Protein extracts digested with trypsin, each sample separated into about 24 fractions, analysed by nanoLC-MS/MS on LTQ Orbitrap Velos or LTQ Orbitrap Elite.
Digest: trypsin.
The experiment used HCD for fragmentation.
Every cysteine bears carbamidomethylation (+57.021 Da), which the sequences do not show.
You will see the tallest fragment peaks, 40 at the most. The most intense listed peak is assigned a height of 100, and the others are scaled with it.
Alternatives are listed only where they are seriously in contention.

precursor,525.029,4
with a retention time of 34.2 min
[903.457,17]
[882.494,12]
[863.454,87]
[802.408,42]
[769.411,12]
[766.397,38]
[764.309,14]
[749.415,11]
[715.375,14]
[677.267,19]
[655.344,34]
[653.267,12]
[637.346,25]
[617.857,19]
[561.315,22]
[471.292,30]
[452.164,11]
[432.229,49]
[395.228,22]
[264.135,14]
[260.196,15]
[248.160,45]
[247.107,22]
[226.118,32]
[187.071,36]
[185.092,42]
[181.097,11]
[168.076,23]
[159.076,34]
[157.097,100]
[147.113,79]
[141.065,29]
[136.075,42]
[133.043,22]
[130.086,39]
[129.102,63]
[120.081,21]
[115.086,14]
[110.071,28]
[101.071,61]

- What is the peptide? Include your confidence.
  SPQYCQVIHRLPM[+15.9949]PNLK
Conf.: firm, 99%

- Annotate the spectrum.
  y1: 147.113
y2: 260.196
y4: 471.292
y6: 715.375
y9^2+: 561.315
y10^2+: 617.857
b2: 185.092
y1-H2O: 129.102
y1-NH3: 130.086
a2: 157.097
PQYCQ internal: 677.267
Imm-Q: 101.071
Imm-H: 110.071
Imm-C(cam): 133.043
Imm-Y: 136.075

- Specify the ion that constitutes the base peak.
  The peak at m/z 157.097 is assigned to a2, which represents the first 2 residues (SP), charge 1+, minus CO.

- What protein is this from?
  Methanethiol oxidase (SELENBP1, Q13228), residues 53 to 69.

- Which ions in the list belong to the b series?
  b2.